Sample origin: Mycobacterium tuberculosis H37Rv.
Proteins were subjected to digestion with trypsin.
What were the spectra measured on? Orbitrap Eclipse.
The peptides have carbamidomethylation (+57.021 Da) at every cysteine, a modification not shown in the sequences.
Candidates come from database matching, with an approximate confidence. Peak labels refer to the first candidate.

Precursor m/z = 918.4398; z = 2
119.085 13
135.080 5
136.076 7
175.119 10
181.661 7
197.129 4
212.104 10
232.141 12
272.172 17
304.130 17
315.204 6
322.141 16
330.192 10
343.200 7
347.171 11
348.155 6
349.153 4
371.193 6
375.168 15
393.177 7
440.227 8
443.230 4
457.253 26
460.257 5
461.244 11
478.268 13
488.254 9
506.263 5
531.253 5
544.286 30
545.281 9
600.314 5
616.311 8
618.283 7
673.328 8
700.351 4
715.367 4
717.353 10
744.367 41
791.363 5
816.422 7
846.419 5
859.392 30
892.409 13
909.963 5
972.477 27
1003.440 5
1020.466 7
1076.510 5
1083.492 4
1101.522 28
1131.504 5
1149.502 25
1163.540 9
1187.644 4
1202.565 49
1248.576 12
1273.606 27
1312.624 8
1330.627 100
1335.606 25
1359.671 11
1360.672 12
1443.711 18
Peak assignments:
ion	m/z
Imm-Y	136.076
y1	175.119
y2	232.141
b3-H2O	304.130
b3	322.141
internal-GTAL	343.200
b4-H2O	375.168
b4	393.177
y4-NH3	440.227
y4	457.253
a5	478.268
b5-H2O	488.254
b5	506.263
y5	544.286
b7-H2O	616.311
y6	673.328
b8-H2O	717.353
y7	744.367
y8	859.392
y9	972.477
y10	1101.522
y11	1202.565
y12	1273.606
y13-H2O	1312.624
y13	1330.627
y14	1443.711
Rank 1: YGTALGATELDAESPQGR (0.99)
Chemical formula: C77H122N22O30
Calculated mass: 1834.8697 Da
Precursor error: -2.5 ppm
Explained intensity: 63%
Bond coverage: 14 of 17
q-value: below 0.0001
Precursor neutral mass: 1834.865 Da
Looks chimeric with: LSSTLSVEQTSELDDGR, 2+, precursor 918.94. Ions: y3 347.171, y8 892.409, y9 1020.466, y10 1149.502, y11 1248.576, y12 1335.606